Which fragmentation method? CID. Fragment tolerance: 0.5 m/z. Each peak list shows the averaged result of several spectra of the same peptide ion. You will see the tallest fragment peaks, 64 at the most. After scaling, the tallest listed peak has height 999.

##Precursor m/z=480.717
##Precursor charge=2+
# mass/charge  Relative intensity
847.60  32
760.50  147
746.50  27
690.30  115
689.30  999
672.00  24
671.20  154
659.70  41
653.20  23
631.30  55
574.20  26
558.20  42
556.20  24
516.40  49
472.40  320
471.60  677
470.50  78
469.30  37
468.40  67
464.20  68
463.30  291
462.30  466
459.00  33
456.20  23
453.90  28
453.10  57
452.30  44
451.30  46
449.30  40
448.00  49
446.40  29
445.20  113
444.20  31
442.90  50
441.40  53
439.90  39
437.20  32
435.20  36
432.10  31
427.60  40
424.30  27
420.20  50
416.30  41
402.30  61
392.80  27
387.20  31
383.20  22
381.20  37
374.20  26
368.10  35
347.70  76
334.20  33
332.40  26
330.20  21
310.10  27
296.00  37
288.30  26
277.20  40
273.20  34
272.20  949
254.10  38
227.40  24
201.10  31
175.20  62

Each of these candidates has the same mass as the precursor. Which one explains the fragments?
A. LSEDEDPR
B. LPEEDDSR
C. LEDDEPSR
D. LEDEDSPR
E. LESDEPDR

LSEDEDPR (A).

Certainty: firm
Assigned peaks: 175.20: y1, 272.20: y2, 387.20: y3, 631.30: y5, 760.50: y6, 201.10: b2, 330.20: b3, 445.20: b4, 574.20: b5, 689.30: b6, 556.20: b5-H2O, 671.20: b6-H2O, 471.60: precursor-H2O++, 446.40: b4 13C, 690.30: b6 13C